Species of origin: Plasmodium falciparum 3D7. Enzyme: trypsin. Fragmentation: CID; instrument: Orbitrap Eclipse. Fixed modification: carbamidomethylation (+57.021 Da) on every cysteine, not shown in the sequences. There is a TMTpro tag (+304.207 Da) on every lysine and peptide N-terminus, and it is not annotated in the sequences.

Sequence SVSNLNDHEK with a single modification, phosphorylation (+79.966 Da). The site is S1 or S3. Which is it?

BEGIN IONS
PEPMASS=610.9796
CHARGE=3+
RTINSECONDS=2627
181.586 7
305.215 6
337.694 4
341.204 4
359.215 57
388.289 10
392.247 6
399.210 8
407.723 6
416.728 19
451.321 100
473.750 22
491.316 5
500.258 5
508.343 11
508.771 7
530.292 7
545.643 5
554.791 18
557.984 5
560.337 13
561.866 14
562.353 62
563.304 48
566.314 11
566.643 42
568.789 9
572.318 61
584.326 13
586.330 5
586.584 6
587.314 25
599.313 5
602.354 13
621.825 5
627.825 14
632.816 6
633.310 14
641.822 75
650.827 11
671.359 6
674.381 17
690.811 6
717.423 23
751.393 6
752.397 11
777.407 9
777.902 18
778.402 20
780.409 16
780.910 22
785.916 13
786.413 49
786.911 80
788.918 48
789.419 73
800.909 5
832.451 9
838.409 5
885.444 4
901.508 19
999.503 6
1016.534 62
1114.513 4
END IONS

S3 carries the modification: SVS(+79.97)NLNDHEK. For b_1 at 392.247 and b_2 at 491.316, S3 gives a match and placement on S1 gives none.

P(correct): 0.99
Matched peaks: 305.22 = tag ion, 359.22 = y_3 2+, 392.25 = b_1, 407.72 = y_4-H2O 2+, 416.73 = y_4 2+, 451.32 = y_1, 473.75 = y_5 2+, 491.32 = b_2, 530.29 = y_6 2+, 560.34 = b_3-H3PO4, 562.35 = y_2-H2O, 587.31 = y_7 2+, 621.83 = y_8-H3PO4 2+, 641.82 = b_9-H3PO4 2+, 671.36 = y_9-H3PO4 2+, 674.38 = b_4-H3PO4, 690.81 = b_9 2+, 717.42 = y_3, 832.45 = y_4, 885.44 = b_5, 901.51 = b_6-H3PO4, 1016.53 = b_7-H3PO4, 1114.51 = b_7